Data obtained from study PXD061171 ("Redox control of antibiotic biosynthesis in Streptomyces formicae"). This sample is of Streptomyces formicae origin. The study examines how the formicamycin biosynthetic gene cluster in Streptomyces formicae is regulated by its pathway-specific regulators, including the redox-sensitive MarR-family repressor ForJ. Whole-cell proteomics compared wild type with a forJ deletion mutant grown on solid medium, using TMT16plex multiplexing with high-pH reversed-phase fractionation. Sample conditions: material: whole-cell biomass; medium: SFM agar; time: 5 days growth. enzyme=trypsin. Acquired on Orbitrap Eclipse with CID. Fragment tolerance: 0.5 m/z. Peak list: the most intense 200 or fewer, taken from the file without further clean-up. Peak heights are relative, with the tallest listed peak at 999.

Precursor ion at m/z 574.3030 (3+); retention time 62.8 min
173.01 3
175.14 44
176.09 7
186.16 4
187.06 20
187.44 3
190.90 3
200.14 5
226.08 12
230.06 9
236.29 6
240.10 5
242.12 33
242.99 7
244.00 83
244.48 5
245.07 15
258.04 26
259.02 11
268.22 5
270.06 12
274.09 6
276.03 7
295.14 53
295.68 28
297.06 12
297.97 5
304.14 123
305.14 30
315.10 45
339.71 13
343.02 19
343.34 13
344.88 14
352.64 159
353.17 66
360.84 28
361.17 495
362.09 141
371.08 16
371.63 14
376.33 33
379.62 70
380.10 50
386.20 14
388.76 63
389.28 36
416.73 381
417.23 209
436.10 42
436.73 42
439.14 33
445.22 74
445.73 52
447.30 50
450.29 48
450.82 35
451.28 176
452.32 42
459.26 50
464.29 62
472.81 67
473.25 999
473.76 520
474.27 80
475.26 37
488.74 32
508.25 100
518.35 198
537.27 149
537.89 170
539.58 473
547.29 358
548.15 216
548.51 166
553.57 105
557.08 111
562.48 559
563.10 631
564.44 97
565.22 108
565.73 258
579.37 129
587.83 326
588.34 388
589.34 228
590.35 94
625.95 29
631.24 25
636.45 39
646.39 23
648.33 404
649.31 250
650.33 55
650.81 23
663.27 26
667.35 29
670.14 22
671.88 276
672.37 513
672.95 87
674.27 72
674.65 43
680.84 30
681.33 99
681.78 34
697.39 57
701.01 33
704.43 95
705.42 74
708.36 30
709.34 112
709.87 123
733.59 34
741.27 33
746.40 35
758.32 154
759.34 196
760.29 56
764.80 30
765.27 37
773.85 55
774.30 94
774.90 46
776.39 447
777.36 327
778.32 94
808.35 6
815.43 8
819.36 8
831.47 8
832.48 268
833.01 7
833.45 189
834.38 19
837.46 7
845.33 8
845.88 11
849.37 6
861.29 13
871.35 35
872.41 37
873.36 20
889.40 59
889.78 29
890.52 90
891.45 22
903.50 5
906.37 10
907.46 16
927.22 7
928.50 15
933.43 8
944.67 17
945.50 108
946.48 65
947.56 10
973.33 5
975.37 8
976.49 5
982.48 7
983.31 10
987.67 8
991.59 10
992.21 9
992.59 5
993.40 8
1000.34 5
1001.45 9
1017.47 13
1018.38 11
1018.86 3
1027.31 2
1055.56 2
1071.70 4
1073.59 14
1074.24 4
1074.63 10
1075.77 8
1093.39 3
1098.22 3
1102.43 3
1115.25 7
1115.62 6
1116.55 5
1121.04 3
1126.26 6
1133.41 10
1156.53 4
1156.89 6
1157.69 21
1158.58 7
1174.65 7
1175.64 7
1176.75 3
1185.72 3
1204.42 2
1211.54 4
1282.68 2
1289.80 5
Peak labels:
mz,ion
175.14,y1
304.14,y2
361.17,y3
547.29,y4
648.33,y5
776.39,y6
388.76,y6(2+)
889.40,y7
445.22,y7(2+)
376.33,b1
447.30,b2
518.35,b3
704.43,b5
832.48,b6
416.73,b6(2+)
945.50,b7
473.25,b7(2+)
537.27,b8(2+)
587.83,b9(2+)
681.33,b10(2+)
709.87,b11(2+)
774.30,b12(2+)
759.34,y6-NH3
671.88,b10-H2O(2+)
362.09,y3 isotope
760.29,y6-NH3 isotope
946.48,b7 isotope
Candidate peptides:
  [TMTpro]-AAAADQLQTWGER (high)
Mods: a TMTpro tag on the N-terminus; Calculated monoisotopic mass: 1719.8865 Da; Precursor error: +0.4 ppm; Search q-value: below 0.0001; Protein: Signal recognition particle receptor FtsY (ftsY, A0A291QGP8); Location: 270-282; Organism: Streptomyces formicae; Precursor neutral mass: 1719.887 Da